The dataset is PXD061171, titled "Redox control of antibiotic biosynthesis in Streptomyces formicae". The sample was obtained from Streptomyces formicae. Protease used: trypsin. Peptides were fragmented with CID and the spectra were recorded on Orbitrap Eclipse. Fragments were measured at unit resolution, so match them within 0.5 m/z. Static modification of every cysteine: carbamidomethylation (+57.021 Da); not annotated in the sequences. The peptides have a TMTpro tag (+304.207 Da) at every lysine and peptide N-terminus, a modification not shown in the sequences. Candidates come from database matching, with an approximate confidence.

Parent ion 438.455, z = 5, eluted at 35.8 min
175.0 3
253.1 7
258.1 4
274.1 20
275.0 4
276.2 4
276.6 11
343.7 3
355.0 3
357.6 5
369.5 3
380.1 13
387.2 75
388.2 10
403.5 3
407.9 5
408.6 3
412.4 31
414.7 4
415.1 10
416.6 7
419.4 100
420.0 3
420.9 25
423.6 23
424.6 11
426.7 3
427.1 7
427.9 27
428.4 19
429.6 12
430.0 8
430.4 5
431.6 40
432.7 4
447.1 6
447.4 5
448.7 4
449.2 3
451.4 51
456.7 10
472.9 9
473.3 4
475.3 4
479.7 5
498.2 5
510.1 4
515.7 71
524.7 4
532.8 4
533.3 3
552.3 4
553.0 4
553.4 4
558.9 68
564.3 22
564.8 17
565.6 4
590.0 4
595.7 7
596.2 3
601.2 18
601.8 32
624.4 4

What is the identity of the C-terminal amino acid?
R, that is, arginine.

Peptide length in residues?
It contains 12 residues.

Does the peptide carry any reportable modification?
Nope.

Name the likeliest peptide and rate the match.
KRHEQEQEQLVR
P(correct): 0.85

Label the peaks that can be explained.
175.0: y1, 274.1: y2, 387.2: y3, 388.2: y3 iso1, 451.4: y7^2, 558.9: b8^3

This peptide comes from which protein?
Multifunctional 2-oxoglutarate metabolism enzyme (KY5_5413c, A0A291QFE9), residues 1245 to 1256.

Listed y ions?
y1, y2, y3 and y7.

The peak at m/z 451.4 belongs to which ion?
Peak m/z 451.4 -> y7^2: the last 7 residues (EQEQLVR), charge 2+.

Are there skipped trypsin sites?
Cleavage did not occur after K1 and R2; the total is 2.